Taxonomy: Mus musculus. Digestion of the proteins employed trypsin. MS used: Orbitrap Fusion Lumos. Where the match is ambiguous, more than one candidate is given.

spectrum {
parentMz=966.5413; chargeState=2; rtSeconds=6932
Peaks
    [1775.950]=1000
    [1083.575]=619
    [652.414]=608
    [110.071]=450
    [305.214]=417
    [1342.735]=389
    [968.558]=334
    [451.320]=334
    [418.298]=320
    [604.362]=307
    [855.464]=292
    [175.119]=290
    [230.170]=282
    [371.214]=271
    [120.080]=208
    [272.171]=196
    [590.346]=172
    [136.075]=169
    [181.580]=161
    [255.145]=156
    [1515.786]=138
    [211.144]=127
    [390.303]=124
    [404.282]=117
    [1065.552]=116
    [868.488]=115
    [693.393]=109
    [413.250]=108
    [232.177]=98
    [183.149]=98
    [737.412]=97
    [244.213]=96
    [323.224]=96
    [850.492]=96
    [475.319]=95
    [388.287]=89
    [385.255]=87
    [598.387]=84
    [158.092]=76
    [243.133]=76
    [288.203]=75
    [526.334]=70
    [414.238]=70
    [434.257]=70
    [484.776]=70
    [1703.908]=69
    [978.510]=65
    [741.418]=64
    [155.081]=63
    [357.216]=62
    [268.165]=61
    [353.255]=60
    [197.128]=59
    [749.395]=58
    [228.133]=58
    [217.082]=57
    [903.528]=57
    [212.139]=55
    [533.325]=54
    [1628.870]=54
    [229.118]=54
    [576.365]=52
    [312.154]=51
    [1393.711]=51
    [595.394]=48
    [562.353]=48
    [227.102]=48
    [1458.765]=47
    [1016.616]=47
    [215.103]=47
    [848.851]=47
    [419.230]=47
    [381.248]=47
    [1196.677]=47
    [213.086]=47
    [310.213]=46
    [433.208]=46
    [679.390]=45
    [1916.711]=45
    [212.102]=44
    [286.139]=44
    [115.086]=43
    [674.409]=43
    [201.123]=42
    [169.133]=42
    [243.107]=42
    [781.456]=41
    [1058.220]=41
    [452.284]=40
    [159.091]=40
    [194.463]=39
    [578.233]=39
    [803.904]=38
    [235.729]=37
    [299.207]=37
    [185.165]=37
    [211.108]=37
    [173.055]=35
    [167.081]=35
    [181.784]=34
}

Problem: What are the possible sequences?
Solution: (+304.21)-IGDFIDVSEGPLIPR (0.99)

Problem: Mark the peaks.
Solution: {"175.12": "y1", "272.17": "y2", "385.26": "y3", "595.39": "y5", "652.41": "y6", "781.46": "y7", "868.49": "y8", "1342.74": "y12", "418.30": "b1", "475.32": "b2", "590.35": "b3", "737.41": "b4", "850.49": "b5", "158.09": "y1-NH3", "255.15": "y2-NH3", "1065.55": "y10-NH3", "390.30": "a1", "562.35": "a3", "268.17": "int(GPL)", "381.25": "int(GPLI)", "433.21": "int(GDFI)", "120.08": "imm. F", "305.21": "intact tag"}